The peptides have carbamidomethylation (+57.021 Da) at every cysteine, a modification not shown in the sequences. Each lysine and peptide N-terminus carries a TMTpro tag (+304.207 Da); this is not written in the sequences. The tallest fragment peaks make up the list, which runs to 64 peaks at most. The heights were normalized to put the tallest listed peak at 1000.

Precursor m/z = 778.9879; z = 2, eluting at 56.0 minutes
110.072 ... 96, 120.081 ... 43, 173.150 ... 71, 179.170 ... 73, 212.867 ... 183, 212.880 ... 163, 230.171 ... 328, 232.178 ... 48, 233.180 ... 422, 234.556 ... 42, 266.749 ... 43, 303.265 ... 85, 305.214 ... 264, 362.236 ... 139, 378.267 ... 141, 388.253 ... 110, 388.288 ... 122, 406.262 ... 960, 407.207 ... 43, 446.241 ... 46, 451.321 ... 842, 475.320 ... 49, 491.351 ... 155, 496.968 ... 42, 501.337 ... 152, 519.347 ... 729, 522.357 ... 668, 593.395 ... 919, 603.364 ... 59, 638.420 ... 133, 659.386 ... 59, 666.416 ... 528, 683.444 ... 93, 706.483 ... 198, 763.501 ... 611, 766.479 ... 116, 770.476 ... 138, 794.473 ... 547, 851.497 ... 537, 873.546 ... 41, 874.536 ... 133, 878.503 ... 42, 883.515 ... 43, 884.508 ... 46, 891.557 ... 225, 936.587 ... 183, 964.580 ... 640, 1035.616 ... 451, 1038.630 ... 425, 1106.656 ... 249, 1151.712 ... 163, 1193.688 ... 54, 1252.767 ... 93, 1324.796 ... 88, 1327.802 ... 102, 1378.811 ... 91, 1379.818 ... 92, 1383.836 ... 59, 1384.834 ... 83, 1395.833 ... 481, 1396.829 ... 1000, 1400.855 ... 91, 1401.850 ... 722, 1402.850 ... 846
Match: TIFQGIAAK
Confidence: very high, 99%
Mods: only the fixed ones | Molecular formula: C60[13C]14H123N13[15N]4O18 | Theoretical neutral mass: 1555.9583 Da | Share of listed intensity explained: 62% | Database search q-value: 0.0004 | From protein: 6-phosphogluconate dehydrogenase, decarboxylating (PGD, P52209) | Residues: 155-163 | Taxon: Homo sapiens
Annotation: 120.081 -> imm. F, 305.214 -> tag ion, 378.267 -> a1+, 406.262 -> b1+, 446.241 -> int. IFQG, 451.321 -> y1+, 491.351 -> a2+, 501.337 -> b2-H2O+, 519.347 -> b2+, 522.357 -> y2+, 593.395 -> y3+, 638.420 -> a3+, 666.416 -> b3+, 706.483 -> y4+, 763.501 -> y5+, 766.479 -> a4+, 770.476 -> parent-NH3++, 794.473 -> b4+, 851.497 -> b5+, 874.536 -> y6-NH3+, 891.557 -> y6+, 936.587 -> a6+, 964.580 -> b6+, 1035.616 -> b7+, 1038.630 -> y7+, 1106.656 -> b8+, 1151.712 -> y8+

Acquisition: Sample species: Homo sapiens. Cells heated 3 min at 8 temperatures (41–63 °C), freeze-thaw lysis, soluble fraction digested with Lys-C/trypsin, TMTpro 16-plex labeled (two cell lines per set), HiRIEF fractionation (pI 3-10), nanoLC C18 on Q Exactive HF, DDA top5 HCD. Sample conditions: material: cells; health: childhood B cell precursor acute lymphoblastic leukemia; extract: soluble protein after heat treatment; fraction: 55. The protease used was trypsin. For these measurements the instrument was Q Exactive HF and fragmentation was done by HCD.